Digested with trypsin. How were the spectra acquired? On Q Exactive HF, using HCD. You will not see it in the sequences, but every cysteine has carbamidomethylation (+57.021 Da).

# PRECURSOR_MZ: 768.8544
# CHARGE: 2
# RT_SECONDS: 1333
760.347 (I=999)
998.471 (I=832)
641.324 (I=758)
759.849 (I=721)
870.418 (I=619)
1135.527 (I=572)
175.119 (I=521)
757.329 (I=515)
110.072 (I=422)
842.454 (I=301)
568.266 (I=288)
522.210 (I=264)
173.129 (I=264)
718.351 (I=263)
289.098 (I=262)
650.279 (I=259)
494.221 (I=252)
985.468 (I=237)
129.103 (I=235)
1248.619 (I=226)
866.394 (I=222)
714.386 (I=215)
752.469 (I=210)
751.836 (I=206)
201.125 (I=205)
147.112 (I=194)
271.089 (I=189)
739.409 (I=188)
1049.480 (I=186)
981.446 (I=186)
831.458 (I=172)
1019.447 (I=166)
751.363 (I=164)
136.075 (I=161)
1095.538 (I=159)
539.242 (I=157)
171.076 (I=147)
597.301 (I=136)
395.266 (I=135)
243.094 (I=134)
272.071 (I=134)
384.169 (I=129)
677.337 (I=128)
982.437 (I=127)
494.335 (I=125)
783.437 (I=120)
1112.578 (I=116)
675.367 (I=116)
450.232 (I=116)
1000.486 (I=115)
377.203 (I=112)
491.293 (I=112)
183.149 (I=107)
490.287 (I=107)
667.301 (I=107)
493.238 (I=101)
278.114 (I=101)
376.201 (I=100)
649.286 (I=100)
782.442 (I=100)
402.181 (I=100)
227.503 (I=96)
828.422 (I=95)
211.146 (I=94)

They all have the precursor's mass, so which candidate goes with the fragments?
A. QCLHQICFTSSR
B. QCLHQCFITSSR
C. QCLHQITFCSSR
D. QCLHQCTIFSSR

The answer is QCLHQICFTSSR, option A. b and y ions that find a matching peak: 13 for A, 11 for B, 11 for C and 10 for D.

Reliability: secure, 99%
Peak identities: 760.347: precursor-NH3²⁺, 998.471: y8, 759.849: precursor-H2O²⁺, 870.418: y7, 1135.527: y9, 175.119: y1, 757.329: y6, 110.072: Imm-H, 568.266: y9²⁺, 522.210: b4-NH3, 289.098: b2, 650.279: b5-NH3, 1248.619: y10, 271.089: b2-H2O, 981.446: y8-NH3, 539.242: b4, 597.301: y5, 272.071: b2-NH3, 384.169: b3-H2O, 450.232: y4, 667.301: b5, 649.286: b5-H2O, 402.181: b3